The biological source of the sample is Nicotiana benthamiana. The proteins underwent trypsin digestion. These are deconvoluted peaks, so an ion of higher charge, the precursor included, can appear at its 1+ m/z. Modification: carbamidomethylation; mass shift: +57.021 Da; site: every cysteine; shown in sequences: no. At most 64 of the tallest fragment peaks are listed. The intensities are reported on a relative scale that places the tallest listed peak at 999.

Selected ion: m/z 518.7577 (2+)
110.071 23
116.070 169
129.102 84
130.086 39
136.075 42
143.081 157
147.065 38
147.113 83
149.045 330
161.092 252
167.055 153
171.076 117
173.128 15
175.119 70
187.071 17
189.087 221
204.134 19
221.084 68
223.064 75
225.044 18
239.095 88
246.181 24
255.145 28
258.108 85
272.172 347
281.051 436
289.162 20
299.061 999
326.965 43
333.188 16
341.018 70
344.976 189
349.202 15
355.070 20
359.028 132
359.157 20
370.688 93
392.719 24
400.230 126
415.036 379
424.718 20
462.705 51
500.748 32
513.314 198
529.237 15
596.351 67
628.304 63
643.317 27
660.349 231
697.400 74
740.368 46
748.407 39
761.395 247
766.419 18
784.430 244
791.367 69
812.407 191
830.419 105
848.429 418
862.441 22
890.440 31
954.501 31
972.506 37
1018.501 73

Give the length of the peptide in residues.
A total of 9 residues.

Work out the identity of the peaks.
175.119: y1, 272.172: y2, 400.230: y3, 513.314: y4, 660.349: y5, 761.395: y6, 848.429: y7, 424.718: y7++, 189.087: b2, 255.145: y2-NH3, 596.351: y5-CH4SO, 643.317: y5-NH3, 697.400: y6-CH4SO, 784.430: y7-CH4SO, 830.419: y7-H2O, 392.719: y7-CH4SO++, 171.076: b2-H2O, 258.108: b3-H2O, 359.157: b4-H2O, 161.092: a2

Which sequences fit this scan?
STSTM(+15.99)LQPR (high, 99%)

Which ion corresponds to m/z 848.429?
m/z 848.429 is identified as y7, representing the last 7 residues (STMLQPR), charge 1+.

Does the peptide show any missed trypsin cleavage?
Missed cleavages: none.

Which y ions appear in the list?
y1, y2, y3, y4, y5, y6 and y7.

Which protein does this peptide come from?
ATP synthase subunit beta, chloroplastic (atpB, Q3C1J5, Nicotiana sylvestris), residues 370 to 378 (other genes whose proteins hold it: 1).